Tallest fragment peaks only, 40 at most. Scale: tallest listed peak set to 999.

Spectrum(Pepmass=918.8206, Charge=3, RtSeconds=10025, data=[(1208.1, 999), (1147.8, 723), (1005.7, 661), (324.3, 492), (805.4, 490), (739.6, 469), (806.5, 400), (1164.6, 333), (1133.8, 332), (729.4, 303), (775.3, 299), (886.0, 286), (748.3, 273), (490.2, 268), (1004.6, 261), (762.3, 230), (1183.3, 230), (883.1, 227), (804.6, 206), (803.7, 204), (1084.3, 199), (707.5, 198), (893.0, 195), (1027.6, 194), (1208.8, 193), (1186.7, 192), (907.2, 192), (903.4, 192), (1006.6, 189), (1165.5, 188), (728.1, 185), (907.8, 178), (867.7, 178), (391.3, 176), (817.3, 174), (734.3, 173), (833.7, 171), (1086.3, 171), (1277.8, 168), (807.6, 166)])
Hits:
1. LNLIAQAGAQALIEAIC(+57.02)TQGEVVESR (confidence 0.85)
2. another sequence or form (confidence 0.15)
Molecular formula: C117H200N34O40S; Theoretical neutral mass: 2753.4382 Da; Precursor error: +0.7 ppm; Bonds covered: 6 of 25; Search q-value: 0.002; Protein's organism: Paratrimastix pyriformis; Observed mass: 2753.440 Da; Order not fixed by the main ion series: L1-L3, I4-C17, G20-V22, E24-R26
Peaks accounted for:
* 391.3 = y3
* 490.2 = y4
* 739.6 = b15++ or y13++
* 775.3 = y7
* 903.4 = y8
* 1004.6 = y9
* 1164.6 = y10 or b12
* 1208.1 = y23++
* 1277.8 = b13 or y11

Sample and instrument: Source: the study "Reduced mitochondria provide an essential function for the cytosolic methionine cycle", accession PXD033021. Sample organism: Paratrimastix pyriformis. The sample was digested using trypsin. The instrument in this experiment was Orbitrap Fusion; ions were fragmented by CID. MS2 resolution: low (0.5 m/z tolerance).